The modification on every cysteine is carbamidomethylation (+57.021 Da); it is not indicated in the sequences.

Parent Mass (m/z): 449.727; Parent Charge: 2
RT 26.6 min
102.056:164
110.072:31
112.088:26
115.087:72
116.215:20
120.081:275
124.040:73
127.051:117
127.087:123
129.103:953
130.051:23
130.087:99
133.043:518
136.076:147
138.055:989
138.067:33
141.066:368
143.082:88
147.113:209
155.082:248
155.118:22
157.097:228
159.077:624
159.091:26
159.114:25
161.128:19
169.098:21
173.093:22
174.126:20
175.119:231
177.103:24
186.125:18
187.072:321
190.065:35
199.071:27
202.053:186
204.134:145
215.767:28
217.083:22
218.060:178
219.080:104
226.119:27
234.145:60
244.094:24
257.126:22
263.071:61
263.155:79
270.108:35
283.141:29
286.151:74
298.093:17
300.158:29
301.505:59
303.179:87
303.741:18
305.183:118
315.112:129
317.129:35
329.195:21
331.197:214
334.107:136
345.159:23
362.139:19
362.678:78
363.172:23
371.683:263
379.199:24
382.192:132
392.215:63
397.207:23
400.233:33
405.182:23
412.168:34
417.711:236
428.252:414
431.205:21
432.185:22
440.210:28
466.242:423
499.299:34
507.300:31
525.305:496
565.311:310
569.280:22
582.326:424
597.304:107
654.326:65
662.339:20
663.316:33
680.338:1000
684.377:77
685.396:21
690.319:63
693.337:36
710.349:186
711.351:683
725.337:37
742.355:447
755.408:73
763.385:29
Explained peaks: y1 +K (147.113); y2 +S (234.145); y3 +P (331.197); y4 +P (428.252); y5 +P (525.305); y5²⁺ (263.155); y6 +G (582.326); y7 +C (742.355); y7²⁺ (371.683); b2 +GV (157.097); b3 +C (317.129); y1-NH3 (130.087); y7-NH3 (725.337); y7-H2O²⁺ (362.678); y7-NH3²⁺ (363.172); a2 (129.103); int. CGP (315.112); int. PPPS (379.199); int. CGPP (412.168); imm(C(cam)) (133.043)
Likeliest peptide: GVCGPPPSK [firm, 99%]
Molecular formula: C38H63N11O12S; Monoisotopic mass: 897.4378 Da; Bonds covered: 7 of 8; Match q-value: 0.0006; Measured neutral mass: 897.439 Da

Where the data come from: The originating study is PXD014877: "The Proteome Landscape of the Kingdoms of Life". Automated in-StageTip (PreOmics iST) lysis, reduction and alkylation at 95 °C, trypsin/LysC digestion; eukaryotic peptides fractionated into 8 high-pH reversed-phase fractions; nanoLC on uPAC micropillar columns, label-free DDA on Q Exactive HF-X. Conditions of this sample: organism: Gallus gallus; fraction: high-pH fraction 7. The proteins underwent trypsin digestion. The method of fragmentation was HCD.